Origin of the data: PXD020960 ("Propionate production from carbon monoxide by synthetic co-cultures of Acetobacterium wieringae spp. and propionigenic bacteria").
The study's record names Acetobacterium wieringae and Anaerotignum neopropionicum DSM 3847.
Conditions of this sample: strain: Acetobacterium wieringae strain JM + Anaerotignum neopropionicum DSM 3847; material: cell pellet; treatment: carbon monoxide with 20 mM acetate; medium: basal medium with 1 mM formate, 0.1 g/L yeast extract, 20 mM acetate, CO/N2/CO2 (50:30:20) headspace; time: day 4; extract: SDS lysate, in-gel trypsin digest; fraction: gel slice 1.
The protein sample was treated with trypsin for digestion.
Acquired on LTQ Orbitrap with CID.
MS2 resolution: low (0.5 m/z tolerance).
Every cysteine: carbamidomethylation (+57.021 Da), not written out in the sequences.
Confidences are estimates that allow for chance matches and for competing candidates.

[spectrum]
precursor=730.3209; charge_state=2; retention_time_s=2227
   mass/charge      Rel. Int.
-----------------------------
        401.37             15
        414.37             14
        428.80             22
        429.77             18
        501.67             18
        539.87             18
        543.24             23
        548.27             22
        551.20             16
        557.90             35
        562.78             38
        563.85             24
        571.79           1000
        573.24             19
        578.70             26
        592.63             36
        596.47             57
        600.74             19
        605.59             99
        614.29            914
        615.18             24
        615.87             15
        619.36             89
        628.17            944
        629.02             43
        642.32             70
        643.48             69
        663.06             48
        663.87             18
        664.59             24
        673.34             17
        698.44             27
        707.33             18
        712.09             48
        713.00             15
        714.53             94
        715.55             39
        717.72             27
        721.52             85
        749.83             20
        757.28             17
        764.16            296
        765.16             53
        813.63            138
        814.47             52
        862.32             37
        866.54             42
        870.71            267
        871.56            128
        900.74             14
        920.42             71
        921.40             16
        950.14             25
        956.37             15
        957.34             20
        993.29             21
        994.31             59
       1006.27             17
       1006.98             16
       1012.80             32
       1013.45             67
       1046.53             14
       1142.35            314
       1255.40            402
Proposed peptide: AGWVEHDAM(+15.99)EIW 98%
Modifications: oxidation on M9
Molecular formula: C66H90N16O20S
Theoretical neutral mass: 1458.6238 Da
Error: +2.4 ppm
Explained intensity: 47%
Observed mass: 1458.627 Da
Peptide ends: one end was not made by the enzyme
Order not shown by the fragments: A1-E5, H6-A8
What each peak is:
  543.24 b_5
  571.79 b_10++
  619.36 b_11-H2O++
  628.17 b_11++
  721.52 precursor-H2O++
  866.54 b_8
  1013.45 b_9
  1142.35 b_10
  1255.40 b_11